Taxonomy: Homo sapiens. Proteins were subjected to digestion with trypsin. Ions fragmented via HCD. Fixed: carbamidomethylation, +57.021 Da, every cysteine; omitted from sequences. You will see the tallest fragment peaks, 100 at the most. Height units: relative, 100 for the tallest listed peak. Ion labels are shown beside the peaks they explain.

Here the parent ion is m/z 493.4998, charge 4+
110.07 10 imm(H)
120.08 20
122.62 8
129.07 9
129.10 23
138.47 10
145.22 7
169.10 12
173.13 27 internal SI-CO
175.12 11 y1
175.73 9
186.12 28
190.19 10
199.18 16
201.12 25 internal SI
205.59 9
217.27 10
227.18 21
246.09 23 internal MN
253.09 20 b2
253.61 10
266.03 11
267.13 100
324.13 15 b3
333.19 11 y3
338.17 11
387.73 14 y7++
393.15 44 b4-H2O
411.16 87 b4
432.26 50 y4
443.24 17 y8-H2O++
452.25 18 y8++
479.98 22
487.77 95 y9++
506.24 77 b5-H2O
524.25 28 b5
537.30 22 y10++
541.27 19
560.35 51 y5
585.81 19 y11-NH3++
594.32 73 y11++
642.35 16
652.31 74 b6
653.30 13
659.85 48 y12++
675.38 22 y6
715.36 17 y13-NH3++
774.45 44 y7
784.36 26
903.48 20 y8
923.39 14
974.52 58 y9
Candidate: DHASIQMNVAEVDKVTGR with an M+1 precursor - 0.90
Elemental formula: C81H136N26O29S; Monoisotopic mass: 1968.9687 Da; Cleavages seen: 15 of 17; Source protein: Small ribosomal subunit protein eS21 (RPS21, P63220); Protein's organism: Homo sapiens; Residues the ladder does not order: D1-H2, T16-G17